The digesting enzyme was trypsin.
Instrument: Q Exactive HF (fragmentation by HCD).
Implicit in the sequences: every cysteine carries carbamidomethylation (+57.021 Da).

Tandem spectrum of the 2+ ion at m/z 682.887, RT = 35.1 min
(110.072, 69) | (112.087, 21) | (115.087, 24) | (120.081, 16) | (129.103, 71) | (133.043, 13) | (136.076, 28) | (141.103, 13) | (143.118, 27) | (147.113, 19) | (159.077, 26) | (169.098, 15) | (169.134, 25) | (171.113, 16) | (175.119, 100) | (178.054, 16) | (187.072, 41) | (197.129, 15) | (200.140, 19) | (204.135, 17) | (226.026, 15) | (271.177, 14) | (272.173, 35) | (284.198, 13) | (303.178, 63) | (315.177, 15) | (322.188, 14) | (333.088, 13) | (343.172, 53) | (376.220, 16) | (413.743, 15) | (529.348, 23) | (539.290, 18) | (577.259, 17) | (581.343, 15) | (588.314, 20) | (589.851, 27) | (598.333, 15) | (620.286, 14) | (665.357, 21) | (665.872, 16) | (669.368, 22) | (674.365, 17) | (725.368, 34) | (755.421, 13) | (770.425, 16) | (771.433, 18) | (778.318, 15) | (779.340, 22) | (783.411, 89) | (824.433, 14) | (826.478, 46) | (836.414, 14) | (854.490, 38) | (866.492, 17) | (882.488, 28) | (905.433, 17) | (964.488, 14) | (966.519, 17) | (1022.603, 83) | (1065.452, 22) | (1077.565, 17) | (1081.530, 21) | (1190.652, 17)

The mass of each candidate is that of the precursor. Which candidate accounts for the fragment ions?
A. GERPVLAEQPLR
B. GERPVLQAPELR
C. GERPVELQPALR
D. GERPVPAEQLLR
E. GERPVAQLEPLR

D fits best.

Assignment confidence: very strong, 99%
What each peak is: 112.087 (Imm-R-NH3), 159.077 (a2), 175.119 (y1), 187.072 (b2), 271.177 (y2-NH3), 315.177 (a3), 343.172 (b3), 413.743 (y7++), 529.348 (y4), 539.290 (b5), 581.343 (y10-NH3++), 589.851 (y10++), 674.365 (parent-NH3++), 826.478 (y7), 836.414 (b8), 964.488 (b9), 1022.603 (y9), 1077.565 (b10), 1190.652 (b11)